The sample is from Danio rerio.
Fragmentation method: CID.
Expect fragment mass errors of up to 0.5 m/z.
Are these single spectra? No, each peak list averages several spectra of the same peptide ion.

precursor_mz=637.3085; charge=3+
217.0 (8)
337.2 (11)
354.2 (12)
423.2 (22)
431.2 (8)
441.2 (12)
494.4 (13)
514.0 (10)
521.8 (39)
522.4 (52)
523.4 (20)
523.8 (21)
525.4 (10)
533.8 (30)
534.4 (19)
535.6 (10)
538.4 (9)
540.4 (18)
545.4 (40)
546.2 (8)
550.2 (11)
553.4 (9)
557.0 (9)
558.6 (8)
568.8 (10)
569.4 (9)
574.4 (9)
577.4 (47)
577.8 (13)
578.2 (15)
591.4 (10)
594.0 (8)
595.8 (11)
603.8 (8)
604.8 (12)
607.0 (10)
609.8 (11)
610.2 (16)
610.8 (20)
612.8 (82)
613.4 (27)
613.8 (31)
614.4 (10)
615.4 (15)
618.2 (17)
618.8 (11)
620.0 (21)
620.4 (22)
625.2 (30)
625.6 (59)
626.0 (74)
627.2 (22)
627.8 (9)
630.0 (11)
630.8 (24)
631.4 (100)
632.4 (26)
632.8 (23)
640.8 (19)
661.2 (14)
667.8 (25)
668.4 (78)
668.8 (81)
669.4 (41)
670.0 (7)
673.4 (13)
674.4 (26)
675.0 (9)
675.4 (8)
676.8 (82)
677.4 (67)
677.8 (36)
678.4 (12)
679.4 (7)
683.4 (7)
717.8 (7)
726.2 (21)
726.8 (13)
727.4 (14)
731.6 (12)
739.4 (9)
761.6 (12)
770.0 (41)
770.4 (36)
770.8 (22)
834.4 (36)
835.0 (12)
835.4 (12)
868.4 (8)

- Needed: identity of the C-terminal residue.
  Arginine (R)

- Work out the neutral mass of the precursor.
  1908.904 Da, i.e. (m/z − 1.00728) × 3.

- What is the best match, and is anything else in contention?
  {"ELESVQASHQQQNQQR": "99%"}

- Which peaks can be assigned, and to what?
  631.4 is prec-H2O+++, 676.8 is y_11++, 612.8 is y_10++, 577.4 is y_9++, 770.0 is y_13++, 545.4 is y_4, 834.4 is y_14++, 533.8 is y_8++, 673.4 is y_5, 354.2 is b_3-H2O, 441.2 is b_4-H2O, 739.4 is b_7-H2O, 868.4 is b_15++, 431.2 is y_3, 603.8 is y_10-H2O++, 683.4 is b_12++

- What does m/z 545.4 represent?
  At m/z 545.4: y_4, corresponding to the last 4 residues (NQQR), charge 1+.